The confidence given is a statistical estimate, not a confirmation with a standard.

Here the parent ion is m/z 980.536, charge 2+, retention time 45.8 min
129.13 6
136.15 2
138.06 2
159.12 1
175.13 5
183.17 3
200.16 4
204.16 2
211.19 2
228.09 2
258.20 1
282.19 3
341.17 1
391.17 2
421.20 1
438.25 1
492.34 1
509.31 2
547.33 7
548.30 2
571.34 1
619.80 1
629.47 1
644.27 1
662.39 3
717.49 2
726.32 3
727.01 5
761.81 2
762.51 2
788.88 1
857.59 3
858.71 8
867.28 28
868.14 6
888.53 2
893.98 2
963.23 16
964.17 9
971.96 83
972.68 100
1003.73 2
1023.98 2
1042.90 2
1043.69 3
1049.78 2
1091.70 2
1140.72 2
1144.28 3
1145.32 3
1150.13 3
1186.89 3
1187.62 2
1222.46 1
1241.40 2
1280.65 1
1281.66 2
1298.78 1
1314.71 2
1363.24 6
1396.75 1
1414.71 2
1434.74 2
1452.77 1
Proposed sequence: QVPIAPLHLSLEDRSER (99%)
Chemical formula: C85H142N26O27; Theoretical neutral mass: 1959.0538 Da; Bond coverage: 5 of 16; Precursor neutral mass: 1959.057 Da; Order taken from the database: Q1-V2, P3-A5, P6-E12, R14-E16
Peak identities: y1 (175.13), a2 (200.16), b2 (228.09), y4 (547.33), y4 isotope (548.30), y5 (662.39), y12^2 (726.32), y15^2 (867.28), parent-18^2 (971.96), b12-17 (1281.66)

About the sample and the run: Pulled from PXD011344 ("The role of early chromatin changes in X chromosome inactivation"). Derived from Mus musculus. Experimental condition: strain: TX1072 female embryonic stem cell line or derived clone; material: embryonic stem cell nuclear extract; extract: anti-FLAG immunoprecipitation, on-bead digest. Proteolysis: trypsin. Instrument and fragmentation method: Orbitrap Fusion, HCD. Low-resolution MS/MS; allow 0.5 m/z on fragment masses.